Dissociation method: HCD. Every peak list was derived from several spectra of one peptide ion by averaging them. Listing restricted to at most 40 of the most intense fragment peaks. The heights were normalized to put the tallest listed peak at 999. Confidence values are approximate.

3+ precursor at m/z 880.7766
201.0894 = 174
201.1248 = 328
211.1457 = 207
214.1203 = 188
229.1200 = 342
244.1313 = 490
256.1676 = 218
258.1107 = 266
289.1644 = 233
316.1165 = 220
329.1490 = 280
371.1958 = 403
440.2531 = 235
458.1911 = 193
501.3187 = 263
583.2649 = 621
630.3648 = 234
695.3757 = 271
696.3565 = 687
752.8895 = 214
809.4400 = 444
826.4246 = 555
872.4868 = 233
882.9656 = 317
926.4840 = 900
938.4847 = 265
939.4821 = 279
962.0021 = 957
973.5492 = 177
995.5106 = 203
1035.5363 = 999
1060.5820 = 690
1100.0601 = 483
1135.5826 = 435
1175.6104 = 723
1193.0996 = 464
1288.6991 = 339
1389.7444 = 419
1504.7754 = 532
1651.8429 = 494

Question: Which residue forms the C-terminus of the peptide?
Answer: Arginine (R).

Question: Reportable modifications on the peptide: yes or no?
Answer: No.

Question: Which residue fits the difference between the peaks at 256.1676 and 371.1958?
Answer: The step is 115.0282; aspartate (D) has residue mass 115.0269 and matches it.

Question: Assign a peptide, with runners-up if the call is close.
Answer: AALDAEFASLFDTLDSTNKELVNR
Reliability: secure, 99%

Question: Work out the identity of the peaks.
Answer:
m/z 289.1644: y2
m/z 501.3187: y4
m/z 630.3648: y5
m/z 973.5492: y8
m/z 1060.5820: y9
m/z 1175.6104: y10
m/z 1288.6991: y11
m/z 1389.7444: y12
m/z 695.3757: y12++
m/z 1504.7754: y13
m/z 752.8895: y13++
m/z 1651.8429: y14
m/z 826.4246: y14++
m/z 882.9656: y15++
m/z 926.4840: y16++
m/z 962.0021: y17++
m/z 1035.5363: y18++
m/z 1100.0601: y19++
m/z 1135.5826: y20++
m/z 1193.0996: y21++
m/z 256.1676: b3
m/z 371.1958: b4
m/z 201.0894: internal-AE
m/z 201.1248: internal-SL
m/z 214.1203: internal-VN
m/z 229.1200: internal-LD
m/z 316.1165: internal-DAE

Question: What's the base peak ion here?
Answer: The ion observed at m/z 1035.5363 is y18++. It represents the last 18 residues (FASLFDTLDSTNKELVNR), charge 2+.

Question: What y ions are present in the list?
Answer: y2, y4, y5, y8, y9, y10, y11, y12, y13, y14, y15, y16, y17, y18, y19, y20 and y21.

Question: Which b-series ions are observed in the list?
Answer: b3 and b4.